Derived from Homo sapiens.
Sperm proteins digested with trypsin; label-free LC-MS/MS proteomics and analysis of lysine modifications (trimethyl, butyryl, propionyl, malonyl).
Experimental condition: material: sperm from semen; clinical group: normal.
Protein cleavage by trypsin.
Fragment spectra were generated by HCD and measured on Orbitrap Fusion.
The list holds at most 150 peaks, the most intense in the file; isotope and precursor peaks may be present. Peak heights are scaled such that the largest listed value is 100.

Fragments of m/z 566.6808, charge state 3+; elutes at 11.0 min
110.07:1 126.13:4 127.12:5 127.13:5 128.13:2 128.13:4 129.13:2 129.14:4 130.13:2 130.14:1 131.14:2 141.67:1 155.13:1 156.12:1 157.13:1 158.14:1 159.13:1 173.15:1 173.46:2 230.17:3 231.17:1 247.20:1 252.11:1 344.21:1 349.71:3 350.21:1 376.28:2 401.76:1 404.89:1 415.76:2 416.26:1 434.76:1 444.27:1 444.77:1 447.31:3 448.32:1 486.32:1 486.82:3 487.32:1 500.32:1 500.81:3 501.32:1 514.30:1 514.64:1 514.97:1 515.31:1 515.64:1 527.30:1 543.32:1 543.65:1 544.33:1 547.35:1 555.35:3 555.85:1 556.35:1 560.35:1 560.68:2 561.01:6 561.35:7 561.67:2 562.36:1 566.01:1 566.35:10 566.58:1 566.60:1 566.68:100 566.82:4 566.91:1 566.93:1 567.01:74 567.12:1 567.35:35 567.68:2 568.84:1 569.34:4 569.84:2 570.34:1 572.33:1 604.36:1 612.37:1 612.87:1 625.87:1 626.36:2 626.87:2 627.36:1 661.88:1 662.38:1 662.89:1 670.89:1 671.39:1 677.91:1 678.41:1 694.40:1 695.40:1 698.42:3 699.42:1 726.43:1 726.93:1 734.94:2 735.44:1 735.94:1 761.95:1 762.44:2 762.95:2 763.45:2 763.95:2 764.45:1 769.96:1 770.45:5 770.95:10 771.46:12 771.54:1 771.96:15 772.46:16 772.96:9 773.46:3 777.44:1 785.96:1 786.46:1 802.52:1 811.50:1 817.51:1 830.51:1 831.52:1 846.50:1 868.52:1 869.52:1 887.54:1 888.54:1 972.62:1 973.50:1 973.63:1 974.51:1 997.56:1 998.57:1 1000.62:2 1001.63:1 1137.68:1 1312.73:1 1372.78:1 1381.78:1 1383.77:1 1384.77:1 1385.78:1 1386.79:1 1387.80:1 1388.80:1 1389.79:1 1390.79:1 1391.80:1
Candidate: (tmt)-NK(tmt)EGLHNAK(tmt)
Confidence in the match: 0.99
Alternatives: none close
Mods: a TMT 6/10/11-plex tag on the N-terminus, a TMT 6/10/11-plex tag on K2 and a TMT 6/10/11-plex tag on K9
Theoretical neutral mass: 1697.0193 Da
Precursor error: +0.8 ppm
Matched intensity: 45%
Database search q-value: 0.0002
Protein: Hexokinase-1 (HK1, P19367)
Location: 345-353
Taxon: Homo sapiens
Order not fixed by the main ion series: none
Fragment ions: 566.68 -> p 3+, 561.35 -> y3, 561.01 -> p-NH3 3+, 127.13 -> reporter, 127.12 -> reporter, 569.34 -> b6 2+, 128.13 -> reporter, 126.13 -> reporter, 129.14 -> reporter, 698.42 -> y4, 230.17 -> whole tag, 349.71 -> y4 2+, 447.31 -> y2, 500.81 -> b5 2+, 128.13 -> reporter, 626.36 -> b7 2+, 560.68 -> p-H2O 3+, 131.14 -> reporter, 129.13 -> reporter, 376.28 -> y1, 1000.62 -> b5, 569.84 -> b6 2+ iso1, 130.13 -> reporter, 626.87 -> b7 2+ iso1, 415.76 -> b3 2+, 972.62 -> a5, 130.14 -> reporter, 444.27 -> b4 2+, 562.36 -> y3 iso1, 868.52 -> y6, 110.07 -> immonium H, 661.88 -> b8 2+, 887.54 -> b4, 501.32 -> b5 2+ iso1, 830.51 -> b3, 699.42 -> y4 iso1, 350.21 -> y4 2+ iso1, 448.32 -> y2 iso1, 1001.63 -> b5 iso1, 677.91 -> y8 2+, 444.77 -> b4 2+ iso1, 434.76 -> y6 2+, 416.26 -> b3 2+ iso1, 344.21 -> b1, 627.36 -> b7 2+ iso2, 570.34 -> b6 2+ iso2, 869.52 -> y6 iso1, 997.56 -> y7, 1137.68 -> b6, 678.41 -> y8 2+ iso1, 811.50 -> y5, 973.63 -> a5 iso1, 888.54 -> b4 iso1, 802.52 -> a3, 998.57 -> y7 iso1, 544.33 -> y3-NH3, 831.52 -> b3 iso1, 231.17 -> whole tag iso1